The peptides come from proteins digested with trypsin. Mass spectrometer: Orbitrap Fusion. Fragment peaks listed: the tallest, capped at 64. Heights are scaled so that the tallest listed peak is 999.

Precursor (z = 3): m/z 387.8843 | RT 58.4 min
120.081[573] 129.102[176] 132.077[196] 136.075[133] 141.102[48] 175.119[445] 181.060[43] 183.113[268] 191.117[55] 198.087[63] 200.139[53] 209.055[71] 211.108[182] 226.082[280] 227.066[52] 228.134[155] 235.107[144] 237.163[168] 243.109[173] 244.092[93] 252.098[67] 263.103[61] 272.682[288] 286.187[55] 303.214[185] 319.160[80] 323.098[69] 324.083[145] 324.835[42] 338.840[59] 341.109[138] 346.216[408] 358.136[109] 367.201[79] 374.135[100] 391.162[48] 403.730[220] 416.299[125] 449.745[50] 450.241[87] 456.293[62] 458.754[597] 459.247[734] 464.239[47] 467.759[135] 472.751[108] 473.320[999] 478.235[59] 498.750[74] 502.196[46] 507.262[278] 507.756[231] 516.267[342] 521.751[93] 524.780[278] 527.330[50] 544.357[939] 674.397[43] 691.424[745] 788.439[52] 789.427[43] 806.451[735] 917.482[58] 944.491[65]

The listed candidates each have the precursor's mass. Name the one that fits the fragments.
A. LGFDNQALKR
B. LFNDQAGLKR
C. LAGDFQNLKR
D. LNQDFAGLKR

D

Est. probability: 0.99
Assignments:
120.081 F immonium
175.119 y1
200.139 a2
211.108 b2-NH3
228.134 b2
235.107 internal DF-CO
237.163 y4 2+
243.109 internal NQ
244.092 internal QD
263.103 internal DF
272.682 y5 2+
286.187 y2-NH3
303.214 y2
346.216 y6 2+
358.136 internal NQD
391.162 internal QDF
403.730 y7 2+
416.299 y3
456.293 y4-NH3
458.754 y8-H2O 2+
459.247 y8-NH3 2+
467.759 y8 2+
473.320 y4
516.267 y9-NH3 2+
524.780 y9 2+
527.330 y5-NH3
544.357 y5
674.397 y6-NH3
691.424 y6
788.439 y7-H2O
789.427 y7-NH3
806.451 y7
917.482 y8-NH3